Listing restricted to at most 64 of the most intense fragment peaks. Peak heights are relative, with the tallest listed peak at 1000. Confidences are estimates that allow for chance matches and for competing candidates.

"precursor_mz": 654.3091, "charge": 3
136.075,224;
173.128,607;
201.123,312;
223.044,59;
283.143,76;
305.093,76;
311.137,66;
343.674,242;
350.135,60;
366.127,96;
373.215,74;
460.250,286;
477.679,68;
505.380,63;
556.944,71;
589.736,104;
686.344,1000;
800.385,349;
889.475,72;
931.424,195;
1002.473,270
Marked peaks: {"y3 +PTR": 373.215, "y4 +S": 460.250, "y6 +PE": 686.344, "y6^2": 343.674, "y7 +N": 800.385, "y8 +M": 931.424, "y9 +A": 1002.473, "b2 +SI": 201.123, "a2": 173.128, "internal-FY-CO": 283.143, "internal-FY": 311.137, "internal-SDF": 350.135, "internal-YSD": 366.127, "Imm-Y": 136.075}
Possible peptides:
* SIFYSDFVAMNPESPTR: 90%
PTMs: none
Molecular formula: C88H129N21O28S
Intensity explained: 88%
Bonds covered: 7 of 16
Organism: Saccharomyces cerevisiae
Peptide ends: one end was not made by the enzyme
Order not shown by the fragments: S1-I2, F3-V8, P12-E13, P15-R17

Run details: The analysed material came from Saccharomyces cerevisiae. The digesting enzyme was trypsin. Fragmentation: HCD; instrument: Q Exactive.